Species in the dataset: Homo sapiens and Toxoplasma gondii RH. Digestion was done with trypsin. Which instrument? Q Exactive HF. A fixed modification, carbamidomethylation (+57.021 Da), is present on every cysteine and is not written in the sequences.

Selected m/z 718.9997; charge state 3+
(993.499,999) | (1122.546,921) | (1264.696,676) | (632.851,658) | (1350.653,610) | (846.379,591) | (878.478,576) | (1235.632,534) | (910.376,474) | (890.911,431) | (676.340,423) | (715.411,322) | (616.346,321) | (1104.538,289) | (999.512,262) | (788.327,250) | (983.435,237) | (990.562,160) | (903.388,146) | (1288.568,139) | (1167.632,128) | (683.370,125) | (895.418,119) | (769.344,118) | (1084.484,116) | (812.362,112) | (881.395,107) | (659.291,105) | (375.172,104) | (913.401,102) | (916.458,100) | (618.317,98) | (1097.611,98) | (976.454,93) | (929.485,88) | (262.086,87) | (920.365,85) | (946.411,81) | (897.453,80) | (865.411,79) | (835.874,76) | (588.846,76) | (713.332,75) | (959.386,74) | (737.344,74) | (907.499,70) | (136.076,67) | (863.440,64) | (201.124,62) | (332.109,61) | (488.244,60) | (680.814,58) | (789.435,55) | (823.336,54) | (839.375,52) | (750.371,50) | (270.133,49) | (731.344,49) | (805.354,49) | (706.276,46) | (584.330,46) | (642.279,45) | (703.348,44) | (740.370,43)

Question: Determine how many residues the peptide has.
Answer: Peptide length = 18 residues.

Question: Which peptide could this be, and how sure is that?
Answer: {"M[+15.9949]NLSDEVDLEDYVSRPEK": "almost certain"}

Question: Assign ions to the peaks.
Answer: imm. Y at 136.076, internal LS at 201.124, b2 at 262.086, internal SDE at 332.109, b3 at 375.172, y8-H2O++ at 488.244, y5 at 616.346, y10++ at 618.317, b6-CH4SO at 642.279, b6 at 706.276, parent-NH3+++ at 713.332, y6 at 715.411, b7-NH3 at 788.327, b7 at 805.354, y7 at 878.478, y15++ at 890.911, b8 at 920.365, y8 at 993.499, y9-H2O at 1104.538, y9 at 1122.546, y10 at 1235.632, y11 at 1350.653